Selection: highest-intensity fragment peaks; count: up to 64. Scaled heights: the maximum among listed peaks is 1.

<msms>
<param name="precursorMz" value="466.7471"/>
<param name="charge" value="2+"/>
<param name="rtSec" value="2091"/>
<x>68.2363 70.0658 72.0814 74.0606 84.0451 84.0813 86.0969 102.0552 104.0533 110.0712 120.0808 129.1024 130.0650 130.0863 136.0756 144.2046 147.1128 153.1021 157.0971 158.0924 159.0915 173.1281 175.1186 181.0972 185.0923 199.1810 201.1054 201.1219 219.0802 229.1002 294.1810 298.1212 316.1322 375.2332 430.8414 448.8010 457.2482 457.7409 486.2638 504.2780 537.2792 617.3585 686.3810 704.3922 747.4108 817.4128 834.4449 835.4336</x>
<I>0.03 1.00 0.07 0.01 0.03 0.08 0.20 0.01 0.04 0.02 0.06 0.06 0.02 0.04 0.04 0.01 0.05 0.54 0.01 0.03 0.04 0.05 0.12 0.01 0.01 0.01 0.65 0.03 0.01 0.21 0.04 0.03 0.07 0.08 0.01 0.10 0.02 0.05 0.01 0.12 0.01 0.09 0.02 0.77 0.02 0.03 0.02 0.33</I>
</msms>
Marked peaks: 175.1186: y1 +R; 375.2332: y3 +SI; 504.2780: y4 +E; 617.3585: y5 +I; 704.3922: y6 +S; 835.4336: y7 +M; 229.1002: b2 +PM; 316.1322: b3 +S; 158.0924: y1-NH3; 486.2638: y4-H2O; 686.3810: y6-H2O; 298.1212: b3-H2O; 201.1054: a2; 457.7409: precursor-H2O++; 173.1281: int SI-CO; 201.1219: int SI; 219.0802: int MS; 70.0658: imm. P; 84.0451: imm. E-H2O; 86.0969: imm. L/I; 102.0552: imm. E; 104.0533: imm. M
Likeliest peptide: PMSIESIR 99%
Mods: none
Formula: C39H69N11O13S
Monoisotopic mass: 931.4797 Da
Backbone bonds with an ion: 6 of 7
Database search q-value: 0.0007
Species: Saccharomyces cerevisiae
Neutral mass: 931.480 Da
Residues whose order the peaks leave open: S6-I7

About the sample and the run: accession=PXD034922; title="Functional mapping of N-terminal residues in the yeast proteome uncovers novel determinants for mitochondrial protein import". The sample is from Saccharomyces cerevisiae. Sample details: strain: BY4741; material: cells; genotype: ARD1-protein A tagged; treatment: bait Ard1p (NatA); extract: IgG affinity purification of translating ribosomes (sel-TRAP). Proteins were cut into peptides with trypsin. The instrument was Q Exactive, and the fragmentation method was HCD.